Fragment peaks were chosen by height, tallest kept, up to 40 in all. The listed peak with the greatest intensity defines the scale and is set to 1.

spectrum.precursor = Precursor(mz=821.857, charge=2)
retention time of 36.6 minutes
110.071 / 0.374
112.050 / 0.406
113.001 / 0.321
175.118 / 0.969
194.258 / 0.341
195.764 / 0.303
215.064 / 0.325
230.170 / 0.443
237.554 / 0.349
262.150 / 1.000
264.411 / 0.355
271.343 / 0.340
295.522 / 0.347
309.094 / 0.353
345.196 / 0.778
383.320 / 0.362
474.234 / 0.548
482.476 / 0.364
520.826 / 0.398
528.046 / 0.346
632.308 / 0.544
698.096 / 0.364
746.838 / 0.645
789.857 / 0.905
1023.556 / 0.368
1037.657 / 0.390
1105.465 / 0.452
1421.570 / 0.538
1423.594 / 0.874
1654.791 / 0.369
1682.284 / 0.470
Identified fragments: y1 175.118; y2 262.150; b1 345.196; b2 474.234; b4 632.308; b8 1105.465; p-CH4SO^2 789.857; tag ion 230.170
Best candidate: [+229.1629]-DEGTSQEEM[+15.9949]ESR
Match confidence: 0.99
Modified residues: a TMT 6/10/11-plex tag on the N-terminus and oxidation on M9
Molecular formula: C60[13C]4H104N17[15N]O30S
Calculated mass: 1641.6991 Da
Intensity explained: 38%
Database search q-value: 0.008
From protein: Sestrin-2 (SESN2, P58004)
Location: 275-286
Organism: Homo sapiens
Measured neutral mass: 1641.699 Da

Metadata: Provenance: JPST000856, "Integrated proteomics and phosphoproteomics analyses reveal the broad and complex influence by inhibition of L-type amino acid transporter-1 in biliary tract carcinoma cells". The sample analysed here came from Homo sapiens. Experimental condition: strain: KKU-055; material: biliary tract cancer cells; extract: whole proteome. Digested with trypsin. The instrument used was Q Exactive.